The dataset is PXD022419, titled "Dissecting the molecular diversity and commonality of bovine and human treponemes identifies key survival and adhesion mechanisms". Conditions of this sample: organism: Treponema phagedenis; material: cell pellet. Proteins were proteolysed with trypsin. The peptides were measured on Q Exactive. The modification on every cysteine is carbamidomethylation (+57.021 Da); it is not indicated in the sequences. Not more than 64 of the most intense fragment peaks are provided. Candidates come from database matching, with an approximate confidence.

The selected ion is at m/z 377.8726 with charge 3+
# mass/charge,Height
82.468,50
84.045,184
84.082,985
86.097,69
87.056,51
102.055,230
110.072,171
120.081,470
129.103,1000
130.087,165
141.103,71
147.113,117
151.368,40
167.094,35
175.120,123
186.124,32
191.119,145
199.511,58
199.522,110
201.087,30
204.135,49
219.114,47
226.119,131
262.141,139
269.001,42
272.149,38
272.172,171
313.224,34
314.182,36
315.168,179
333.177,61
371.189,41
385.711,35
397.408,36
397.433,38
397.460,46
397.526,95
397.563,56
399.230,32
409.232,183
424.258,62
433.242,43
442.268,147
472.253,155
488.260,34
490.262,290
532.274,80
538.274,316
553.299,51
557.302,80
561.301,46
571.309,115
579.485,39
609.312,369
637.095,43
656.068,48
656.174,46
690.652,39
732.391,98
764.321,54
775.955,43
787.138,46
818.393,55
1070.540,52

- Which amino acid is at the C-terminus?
  Lysine, i.e. K.

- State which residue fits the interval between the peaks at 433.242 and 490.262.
  It works out to 57.020, which fits glycine (G) (residue mass 57.021).

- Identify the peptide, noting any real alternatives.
  KLAEEAGTQGK (99%)

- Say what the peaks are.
  - immonium E-H2O, 84.045
- immonium K-NH3, 84.082
- immonium L/I, 86.097
- immonium E, 102.055
- y1-H2O+, 129.103
- y1-NH3+, 130.087
- y1+, 147.113
- y2-H2O+, 186.124
- y2+, 204.135
- y6-H2O++, 272.149
- b3+, 313.224
- y3-H2O+, 314.182
- y3-NH3+, 315.168
- b4-H2O+, 424.258
- y4+, 433.242
- b4+, 442.268
- y5-H2O+, 472.253
- y5+, 490.262
- b5-H2O+, 553.299
- y6+, 561.301
- b5+, 571.309

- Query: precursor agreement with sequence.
  From the calculated m/z, 377.8717, an error of +2.5 ppm follows.

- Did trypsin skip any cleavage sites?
  The sequence shows 1: after K1.